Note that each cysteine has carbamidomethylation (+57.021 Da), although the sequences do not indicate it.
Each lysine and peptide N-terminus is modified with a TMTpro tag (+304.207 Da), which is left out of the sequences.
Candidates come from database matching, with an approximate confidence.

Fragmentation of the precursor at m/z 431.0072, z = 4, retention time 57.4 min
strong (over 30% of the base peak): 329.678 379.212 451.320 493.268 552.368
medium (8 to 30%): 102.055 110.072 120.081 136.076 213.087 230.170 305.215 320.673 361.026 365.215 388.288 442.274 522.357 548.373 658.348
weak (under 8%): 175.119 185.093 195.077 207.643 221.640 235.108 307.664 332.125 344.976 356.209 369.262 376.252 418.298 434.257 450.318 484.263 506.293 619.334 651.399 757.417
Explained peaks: 110.072 = H immonium, 221.640 = b1++, 305.215 = intact tag, 320.673 = b3-H2O++, 329.678 = b3++, 379.212 = b4++, 442.274 = b1, 451.320 = y1, 484.263 = b6-H2O++, 493.268 = b6++, 552.368 = y2, 658.348 = b3, 757.417 = b4
Match: HTDVLDAITK - almost certain, 99%
PTMs: only the fixed ones | Share of listed intensity explained: 59% | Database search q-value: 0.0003 | Order taken from the database: T2-D3, L5-D6, A7-I8

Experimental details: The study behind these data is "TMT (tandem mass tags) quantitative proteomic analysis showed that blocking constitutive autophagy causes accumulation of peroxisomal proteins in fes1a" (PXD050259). Source organism: Arabidopsis thaliana. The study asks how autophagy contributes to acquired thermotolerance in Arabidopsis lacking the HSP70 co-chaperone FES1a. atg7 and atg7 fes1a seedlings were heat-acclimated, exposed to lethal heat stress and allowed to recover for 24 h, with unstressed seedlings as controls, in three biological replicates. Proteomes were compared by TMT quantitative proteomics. Conditions of this sample: material: seedlings; medium: MS solid medium. enzyme=trypsin. Instrument: Q Exactive HF, HCD.